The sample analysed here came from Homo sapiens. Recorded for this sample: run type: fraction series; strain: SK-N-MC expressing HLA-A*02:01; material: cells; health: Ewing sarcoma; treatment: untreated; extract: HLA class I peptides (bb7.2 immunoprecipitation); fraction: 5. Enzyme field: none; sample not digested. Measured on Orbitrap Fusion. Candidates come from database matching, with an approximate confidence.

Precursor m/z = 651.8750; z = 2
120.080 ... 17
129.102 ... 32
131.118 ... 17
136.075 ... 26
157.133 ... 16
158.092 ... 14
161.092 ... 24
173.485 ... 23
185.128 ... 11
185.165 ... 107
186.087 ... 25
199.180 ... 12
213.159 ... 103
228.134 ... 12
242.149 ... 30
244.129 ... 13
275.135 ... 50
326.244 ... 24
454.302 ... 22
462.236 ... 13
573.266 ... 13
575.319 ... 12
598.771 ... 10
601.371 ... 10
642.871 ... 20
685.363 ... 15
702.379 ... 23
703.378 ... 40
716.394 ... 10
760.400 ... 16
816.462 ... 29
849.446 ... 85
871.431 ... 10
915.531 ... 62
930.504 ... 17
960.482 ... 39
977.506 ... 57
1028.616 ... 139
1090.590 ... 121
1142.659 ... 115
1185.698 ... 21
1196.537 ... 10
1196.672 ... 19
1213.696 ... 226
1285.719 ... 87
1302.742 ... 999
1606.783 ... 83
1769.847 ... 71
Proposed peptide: VLLQFDKAINAA
Estimated probability: 99%
Alternative assignments: none found
Elemental formula: C60H99N15O17; Monoisotopic mass: 1301.7343 Da; Mass error: +0.9 ppm; Explained intensity: 82%; Taxon: Homo sapiens; Precursor neutral mass: 1301.735 Da; Order not shown by the fragments: V1-L2, K7-A8
Explained peaks:
120.080 ... 17 immonium F
129.102 ... 32 ?
131.118 ... 17 ?
136.075 ... 26 ?
157.133 ... 16 internal-AI-28
158.092 ... 14 internal-NA-28
161.092 ... 24 y2
173.485 ... 23 ?
185.128 ... 11 internal-AI
185.165 ... 107 a2
186.087 ... 25 internal-NA
199.180 ... 12 ?
213.159 ... 103 b2
228.134 ... 12 internal-IN
242.149 ... 30 internal-LQ
244.129 ... 13 internal-DK
275.135 ... 50 y3
326.244 ... 24 b3
454.302 ... 22 b4
462.236 ... 13 internal-FDKA
573.266 ... 13 ?
575.319 ... 12 ?
598.771 ... 10 ?
601.371 ... 10 b5
642.871 ... 20 prec-18^2+
685.363 ... 15 ?
702.379 ... 23 y7
703.378 ... 40 ?
716.394 ... 10 b6
760.400 ... 16 ?
816.462 ... 29 ?
849.446 ... 85 y8
871.431 ... 10 ?
915.531 ... 62 b8
930.504 ... 17 ?
960.482 ... 39 y9-17
977.506 ... 57 y9
1028.616 ... 139 b9
1090.590 ... 121 y10
1142.659 ... 115 b10
1185.698 ... 21 a11
1196.537 ... 10 ?
1196.672 ... 19 b11-17
1213.696 ... 226 b11
1285.719 ... 87 ?
1302.742 ... 999 prec
1606.783 ... 83 ?
1769.847 ... 71 ?